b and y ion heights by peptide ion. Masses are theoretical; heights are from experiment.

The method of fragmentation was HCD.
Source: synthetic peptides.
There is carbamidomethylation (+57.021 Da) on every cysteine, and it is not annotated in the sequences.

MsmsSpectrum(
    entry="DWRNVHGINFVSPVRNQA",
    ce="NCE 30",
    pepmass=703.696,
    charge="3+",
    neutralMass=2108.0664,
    mass_to_charge=np.array([342.693,386.209,404.696,433.207,488.258,489.749,546.770,572.258,587.326,620.305,669.839,671.326,684.379,713.355,719.881,771.411,808.385,865.406,870.479,904.487,978.490,1017.548,1092.533,1131.591,1244.675,1301.696]),
    y=np.array([0.050,0.040,0.200,0.680,0.040,0.300,0.710,0.030,0.040,0.570,0.170,0.140,0.480,0.090,0.040,1.000,0.160,0.060,0.360,0.020,0.060,0.180,0.030,0.260,0.020,0.070]),
    label=["y(6)²⁺","y(7)²⁺","b(6)²⁺","b(7)²⁺","y(4)","b(8)²⁺","b(9)²⁺","b(4)","y(5)","b(10)²⁺","b(11)²⁺","b(5)","y(6)","b(12)²⁺","y(13)²⁺","y(7)","b(6)","b(7)","y(8)","y(16)²⁺","b(8)","y(9)","b(9)","y(10)","y(11)","y(12)"]
)

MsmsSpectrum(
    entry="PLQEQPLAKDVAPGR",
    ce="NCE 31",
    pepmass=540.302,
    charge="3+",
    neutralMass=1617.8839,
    mass_to_charge=np.array([175.119,211.144,232.140,329.193,339.203,371.714,400.230,407.233,463.775,468.245,499.299,512.301,560.803,576.330,596.304,610.338,614.326,640.852,693.357,704.881,742.421,761.423,806.441,813.458,877.478,926.542,1023.595,1151.653,1280.696]),
    y=np.array([0.103,0.546,0.010,0.454,0.289,0.165,0.454,0.082,0.031,0.144,0.587,0.680,0.196,0.124,0.557,0.010,0.917,0.423,0.062,1.000,0.423,0.763,0.072,0.412,0.072,0.072,0.691,0.052,0.041]),
    label=["y(1)","b(2)","y(2)","y(3)","b(3)","y(7)²⁺","y(4)","y(8)²⁺","y(9)²⁺","b(4)","y(5)","y(10)²⁺","b(10)²⁺","y(11)²⁺","b(5)","b(11)²⁺","y(6)","y(12)²⁺","b(6)","y(13)²⁺","y(7)","y(14)²⁺","b(7)","y(8)","b(8)","y(9)","y(10)","y(11)","y(12)"]
)

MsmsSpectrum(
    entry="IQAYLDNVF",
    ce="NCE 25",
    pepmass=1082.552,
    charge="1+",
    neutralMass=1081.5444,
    mass_to_charge=np.array([242.150,313.187,379.198,476.250,494.225,589.334,607.309,704.361,770.372,818.404,841.409,917.473,969.468]),
    y=np.array([0.190,0.330,0.020,0.450,0.020,0.200,0.080,0.240,0.100,0.260,0.060,1.000,0.020]),
    label=["b(2)","b(3)","y(3)","b(4)","y(4)","b(5)","y(5)","b(6)","y(6)","b(7)","y(7)","b(8)","y(8)"]
)

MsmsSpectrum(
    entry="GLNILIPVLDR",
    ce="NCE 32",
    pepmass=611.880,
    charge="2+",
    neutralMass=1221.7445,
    mass_to_charge=np.array([171.113,175.119,285.156,290.146,300.179,398.240,403.230,511.324,599.351,624.408,712.435,825.519,938.603,1052.646]),
    y=np.array([0.130,0.130,0.490,0.010,0.020,0.230,0.020,0.120,1.000,0.030,0.550,0.810,0.120,0.050]),
    label=["b(2)","y(1)","b(3)","y(2)","y(5)²⁺","b(4)","y(3)","b(5)","y(5)","b(6)","y(6)","y(7)","y(8)","y(9)"]
)

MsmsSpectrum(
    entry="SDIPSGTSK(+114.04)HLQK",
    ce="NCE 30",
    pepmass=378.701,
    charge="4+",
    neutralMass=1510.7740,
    mass_to_charge=np.array([147.113,203.066,275.171,316.150,388.255,399.551,427.746,478.270,506.780,525.314,550.296,598.823,767.452,854.484,1099.585]),
    y=np.array([1.000,0.860,0.440,0.280,0.420,0.760,0.320,0.530,0.270,0.550,0.840,0.340,0.170,0.270,0.190]),
    label=["y(1)","b(2)","y(2)","b(3)","y(3)","y(10)³⁺","y(6)²⁺","y(7)²⁺","y(8)²⁺","y(4)","y(9)²⁺","y(10)²⁺","y(5)","y(6)","y(9)"]
)

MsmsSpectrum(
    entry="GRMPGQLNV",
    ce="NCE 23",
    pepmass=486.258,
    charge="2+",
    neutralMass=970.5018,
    mass_to_charge=np.array([118.086,214.130,232.129,314.155,345.170,345.213,370.697,427.719,442.223,457.747,499.245,627.303,740.387,758.387,854.430]),
    y=np.array([0.110,0.040,0.530,0.120,0.170,0.100,0.320,0.550,0.020,0.020,0.060,0.700,1.000,0.050,0.300]),
    label=["y(1)","b(2)","y(2)","b(6)²⁺","b(3)","y(3)","b(7)²⁺","b(8)²⁺","b(4)","y(8)²⁺","b(5)","b(6)","b(7)","y(7)","b(8)"]
)

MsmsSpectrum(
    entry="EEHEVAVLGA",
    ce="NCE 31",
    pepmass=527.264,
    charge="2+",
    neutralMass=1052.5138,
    mass_to_charge=np.array([147.076,259.092,260.160,348.153,396.151,397.688,454.230,525.194,624.262,695.299,794.368,907.452,964.473]),
    y=np.array([0.820,0.010,0.260,0.020,0.070,0.040,0.020,0.160,0.200,0.790,1.000,0.180,0.040]),
    label=["y(2)","b(2)","y(3)","b(6)²⁺","b(3)","b(7)²⁺","b(8)²⁺","b(4)","b(5)","b(6)","b(7)","b(8)","b(9)"]
)